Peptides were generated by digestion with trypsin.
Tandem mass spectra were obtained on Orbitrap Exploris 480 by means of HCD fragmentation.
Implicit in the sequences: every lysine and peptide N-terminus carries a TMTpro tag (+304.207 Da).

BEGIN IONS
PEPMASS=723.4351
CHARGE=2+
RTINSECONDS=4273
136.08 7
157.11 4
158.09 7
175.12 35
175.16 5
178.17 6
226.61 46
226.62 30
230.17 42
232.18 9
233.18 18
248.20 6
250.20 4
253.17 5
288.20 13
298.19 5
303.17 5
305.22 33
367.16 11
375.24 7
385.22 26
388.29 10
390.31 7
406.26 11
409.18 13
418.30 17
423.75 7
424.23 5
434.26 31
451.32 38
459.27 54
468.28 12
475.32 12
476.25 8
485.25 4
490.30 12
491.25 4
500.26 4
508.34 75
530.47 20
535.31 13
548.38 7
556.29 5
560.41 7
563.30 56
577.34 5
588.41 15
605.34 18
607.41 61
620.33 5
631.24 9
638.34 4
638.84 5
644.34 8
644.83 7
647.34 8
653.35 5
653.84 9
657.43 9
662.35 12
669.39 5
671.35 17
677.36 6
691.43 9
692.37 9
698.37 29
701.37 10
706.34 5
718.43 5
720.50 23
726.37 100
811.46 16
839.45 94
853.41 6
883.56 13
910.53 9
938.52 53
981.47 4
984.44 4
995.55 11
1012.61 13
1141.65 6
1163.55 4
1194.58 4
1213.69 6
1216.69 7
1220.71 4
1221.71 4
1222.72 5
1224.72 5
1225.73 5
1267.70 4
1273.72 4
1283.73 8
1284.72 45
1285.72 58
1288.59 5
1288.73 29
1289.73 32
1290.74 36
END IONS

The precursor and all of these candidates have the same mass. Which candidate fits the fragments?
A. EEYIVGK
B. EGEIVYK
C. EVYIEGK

A

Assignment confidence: 99%
Ions assigned:
451.32 → y1
508.34 → y2
607.41 → y3
720.50 → y4
883.56 → y5
1012.61 → y6
434.26 → b1
563.30 → b2
726.37 → b3
839.45 → b4
938.52 → b5
995.55 → b6
406.26 → a1
535.31 → a2
698.37 → a3
811.46 → a4
910.53 → a5
136.08 → Imm-Y
305.22 → cleaved tag